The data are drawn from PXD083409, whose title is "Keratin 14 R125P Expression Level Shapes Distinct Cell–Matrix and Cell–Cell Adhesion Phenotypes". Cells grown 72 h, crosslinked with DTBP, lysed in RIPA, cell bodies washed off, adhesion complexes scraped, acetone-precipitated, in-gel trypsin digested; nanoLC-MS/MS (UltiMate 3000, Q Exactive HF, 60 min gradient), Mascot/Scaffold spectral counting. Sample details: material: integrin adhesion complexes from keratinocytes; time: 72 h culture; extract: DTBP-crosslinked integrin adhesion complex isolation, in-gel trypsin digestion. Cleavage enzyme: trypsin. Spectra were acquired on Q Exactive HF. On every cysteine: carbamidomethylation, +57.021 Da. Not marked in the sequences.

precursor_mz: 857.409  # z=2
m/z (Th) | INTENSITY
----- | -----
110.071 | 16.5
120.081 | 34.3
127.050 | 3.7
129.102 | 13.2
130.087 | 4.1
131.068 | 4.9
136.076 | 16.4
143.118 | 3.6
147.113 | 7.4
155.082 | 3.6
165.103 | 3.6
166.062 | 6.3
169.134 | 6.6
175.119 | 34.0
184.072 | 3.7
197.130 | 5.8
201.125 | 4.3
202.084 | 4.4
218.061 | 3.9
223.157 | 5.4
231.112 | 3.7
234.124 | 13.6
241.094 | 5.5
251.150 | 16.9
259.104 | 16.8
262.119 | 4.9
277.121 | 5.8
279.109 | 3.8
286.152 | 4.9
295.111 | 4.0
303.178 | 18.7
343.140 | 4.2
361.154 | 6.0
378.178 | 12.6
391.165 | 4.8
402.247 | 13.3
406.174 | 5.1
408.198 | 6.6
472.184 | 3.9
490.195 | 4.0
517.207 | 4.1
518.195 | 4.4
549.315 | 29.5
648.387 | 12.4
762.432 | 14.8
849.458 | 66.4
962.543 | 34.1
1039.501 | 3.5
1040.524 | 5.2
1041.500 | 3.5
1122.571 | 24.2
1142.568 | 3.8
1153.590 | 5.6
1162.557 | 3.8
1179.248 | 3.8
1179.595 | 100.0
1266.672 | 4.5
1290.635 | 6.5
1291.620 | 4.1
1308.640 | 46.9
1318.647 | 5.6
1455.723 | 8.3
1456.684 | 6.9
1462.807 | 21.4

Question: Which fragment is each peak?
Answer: 175.119 -> y1, 303.178 -> y2, 402.247 -> y3, 549.315 -> y4, 648.387 -> y5, 762.432 -> y6, 849.458 -> y7, 962.543 -> y8, 1122.571 -> y9, 1179.595 -> y10, 1308.640 -> y11, 259.104 -> b3, 406.174 -> b4, 286.152 -> y2-NH3, 1290.635 -> y11-H2O, 1291.620 -> y11-NH3, 127.050 -> b2-H2O, 241.094 -> b3-H2O, 517.207 -> b5-H2O, 518.195 -> b5-NH3, 231.112 -> a3, 378.178 -> a4, 184.072 -> internal-SN-H2O, 201.125 -> internal-IS, 202.084 -> internal-SN, 218.061 -> internal-GC, 234.124 -> internal-NF-CO, 262.119 -> internal-NF, 277.121 -> internal-FE, 361.154 -> internal-CIS, 391.165 -> internal-NFE, 120.081 -> imm. F

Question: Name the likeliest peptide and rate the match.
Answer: GSNFEGCISNVFVQR - high, 99%

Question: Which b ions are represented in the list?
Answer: b3 and b4.